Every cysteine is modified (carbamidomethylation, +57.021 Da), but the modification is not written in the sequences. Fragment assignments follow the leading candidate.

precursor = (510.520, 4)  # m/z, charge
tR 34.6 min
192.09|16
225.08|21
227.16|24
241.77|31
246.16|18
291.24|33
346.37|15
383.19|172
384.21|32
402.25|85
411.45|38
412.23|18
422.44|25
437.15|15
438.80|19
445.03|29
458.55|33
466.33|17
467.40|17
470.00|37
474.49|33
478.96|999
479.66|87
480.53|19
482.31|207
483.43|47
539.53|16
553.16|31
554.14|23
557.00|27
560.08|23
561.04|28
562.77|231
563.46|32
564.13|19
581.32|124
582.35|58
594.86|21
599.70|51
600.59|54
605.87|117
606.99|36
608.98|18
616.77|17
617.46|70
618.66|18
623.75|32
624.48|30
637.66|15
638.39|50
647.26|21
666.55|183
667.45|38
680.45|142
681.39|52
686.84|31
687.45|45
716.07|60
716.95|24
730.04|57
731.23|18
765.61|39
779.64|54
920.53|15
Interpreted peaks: none made
Call: no confident match
Precursor neutral mass: 2038.051 Da

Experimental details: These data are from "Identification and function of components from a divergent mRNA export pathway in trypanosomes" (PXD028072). Organism: Trypanosoma cruzi Dm28c. Recorded for this sample: strain: Dm28c; treatment: pull-down bait TcSub2. Digest: trypsin. The peptides were measured on LTQ Orbitrap XL ETD. Fragment m/z values are accurate only to about 0.5.